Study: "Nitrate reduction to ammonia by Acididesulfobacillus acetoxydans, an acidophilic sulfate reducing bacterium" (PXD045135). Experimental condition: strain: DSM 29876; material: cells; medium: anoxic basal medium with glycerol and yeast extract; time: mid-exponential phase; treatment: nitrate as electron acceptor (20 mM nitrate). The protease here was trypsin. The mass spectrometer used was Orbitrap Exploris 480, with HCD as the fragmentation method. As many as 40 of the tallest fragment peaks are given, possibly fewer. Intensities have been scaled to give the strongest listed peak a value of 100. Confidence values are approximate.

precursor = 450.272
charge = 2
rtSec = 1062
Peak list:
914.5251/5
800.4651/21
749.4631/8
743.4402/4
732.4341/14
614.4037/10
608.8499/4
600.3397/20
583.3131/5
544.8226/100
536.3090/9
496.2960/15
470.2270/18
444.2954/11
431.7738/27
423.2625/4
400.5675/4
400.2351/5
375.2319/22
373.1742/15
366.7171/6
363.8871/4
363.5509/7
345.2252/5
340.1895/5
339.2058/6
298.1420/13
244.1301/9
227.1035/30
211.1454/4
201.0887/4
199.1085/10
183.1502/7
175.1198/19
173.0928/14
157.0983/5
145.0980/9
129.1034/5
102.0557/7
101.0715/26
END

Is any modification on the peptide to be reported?
None to report.

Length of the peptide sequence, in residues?
Residue count: 9.

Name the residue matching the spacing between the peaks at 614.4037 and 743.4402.
The gap is 129.0365, which matches glutamate (E), residue mass 129.0426.

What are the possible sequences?
1. VGEGIVLGR, probability 0.99

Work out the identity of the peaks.
175.1198 y1+ | 345.2252 y3+ | 444.2954 y4+ | 614.4037 y6+ | 743.4402 y7+ | 800.4651 y8+ | 157.0983 b2+ | 129.1034 a2+ | 102.0557 immonium E
Likely also present: TAAEPLQPELPAHLRR, 4+, precursor 450.51. Ions: 173.0928 b2+ | 244.1301 b3+ | 373.1742 b4+ | 470.2270 b5+ | 583.3131 b6+